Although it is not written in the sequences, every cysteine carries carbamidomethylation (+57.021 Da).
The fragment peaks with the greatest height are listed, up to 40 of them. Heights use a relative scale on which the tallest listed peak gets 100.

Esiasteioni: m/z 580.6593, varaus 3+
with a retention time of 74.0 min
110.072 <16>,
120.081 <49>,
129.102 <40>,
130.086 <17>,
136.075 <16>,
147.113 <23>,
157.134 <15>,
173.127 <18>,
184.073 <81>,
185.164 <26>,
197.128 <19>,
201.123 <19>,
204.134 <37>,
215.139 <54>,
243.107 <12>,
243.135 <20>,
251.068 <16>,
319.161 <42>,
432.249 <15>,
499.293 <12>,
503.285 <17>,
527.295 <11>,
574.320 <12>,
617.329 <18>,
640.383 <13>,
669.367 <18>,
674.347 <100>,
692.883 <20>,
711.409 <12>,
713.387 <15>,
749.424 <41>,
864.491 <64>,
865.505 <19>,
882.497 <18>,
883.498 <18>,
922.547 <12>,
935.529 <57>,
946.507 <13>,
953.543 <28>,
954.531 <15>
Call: ELLGRVVDALGNAIDGK (0.99)
Modifications: none | Molecular formula: C75H130N22O25 | Calculated monoisotopic mass: 1738.9577 Da | Error: -1.0 ppm | Intensity explained: 61% | Bond coverage: 11 of 16 | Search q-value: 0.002 | Precursor neutral mass: 1738.956 Da | Specificity: one end was not made by the enzyme | Order not fixed by the main ion series: E1-L2, G4-D8
Peak labels: 674.35: y7, 864.49: b8-18, 935.53: b9-18, 215.14: a2, 319.16: y3, 749.42: y15^2, 129.10: y1-18, 204.13: y2, 953.54: b9, 147.11: y1, 692.88: y14^2, 243.14: b2, 883.50: b8 13C, 882.50: b8, 617.33: y6, 130.09: y1-17, 503.29: y5, 432.25: y4, 711.41: b14^2, 243.11: GNA internal

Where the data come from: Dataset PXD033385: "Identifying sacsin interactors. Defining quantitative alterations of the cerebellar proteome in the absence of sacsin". The study's record names Homo sapiens and Mus musculus. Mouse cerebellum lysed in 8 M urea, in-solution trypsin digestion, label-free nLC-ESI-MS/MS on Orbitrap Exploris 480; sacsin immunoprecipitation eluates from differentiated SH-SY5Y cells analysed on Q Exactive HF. Recorded for this sample: strain: C57BL/6; material: cerebellum; genotype: wild type; extract: whole tissue lysate (8 M urea); method: Orbitrap Exploris 480. The enzyme used for digestion was trypsin. Peptide fragmentation: HCD.